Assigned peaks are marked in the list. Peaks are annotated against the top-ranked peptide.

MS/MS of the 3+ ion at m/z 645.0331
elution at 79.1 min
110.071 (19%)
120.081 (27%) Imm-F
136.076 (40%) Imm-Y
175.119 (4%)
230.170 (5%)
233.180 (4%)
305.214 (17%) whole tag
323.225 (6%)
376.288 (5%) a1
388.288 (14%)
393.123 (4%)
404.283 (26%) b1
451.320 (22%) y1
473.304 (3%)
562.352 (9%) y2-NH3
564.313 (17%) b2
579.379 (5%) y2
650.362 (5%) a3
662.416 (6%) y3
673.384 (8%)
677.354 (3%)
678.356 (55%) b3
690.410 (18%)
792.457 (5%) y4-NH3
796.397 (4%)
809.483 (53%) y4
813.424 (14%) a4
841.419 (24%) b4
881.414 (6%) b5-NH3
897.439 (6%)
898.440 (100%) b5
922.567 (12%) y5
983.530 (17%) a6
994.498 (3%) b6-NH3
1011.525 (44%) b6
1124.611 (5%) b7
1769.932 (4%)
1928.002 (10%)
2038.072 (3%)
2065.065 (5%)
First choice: (tmtpro)-VC(cam)NYGLIFT(-h2o)QK(tmtpro)
Posterior probability: 90%
Modifications: a TMTpro tag on the N-terminus, carbamidomethylation on C2, dehydration on T9 and a TMTpro tag on K11
Elemental formula: C77[13C]14H143N17[15N]4O22S
Monoisotopic mass: 1932.0788 Da
Mass error: -0.7 ppm
Matched intensity: 81%
Bonds covered: 10 of 10
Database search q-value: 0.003
Precursor neutral mass: 1932.077 Da
Order taken from the database: none

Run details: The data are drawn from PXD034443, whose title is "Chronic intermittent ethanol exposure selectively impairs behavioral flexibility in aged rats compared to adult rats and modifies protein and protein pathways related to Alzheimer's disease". The sample was taken from Rattus norvegicus. Sample details: material: hippocampus; time: aged (70 weeks old at start); tmt mix: ethanol gavage and water gavage rats; fraction: 19. For digestion, trypsin was used. Run on Q Exactive HF.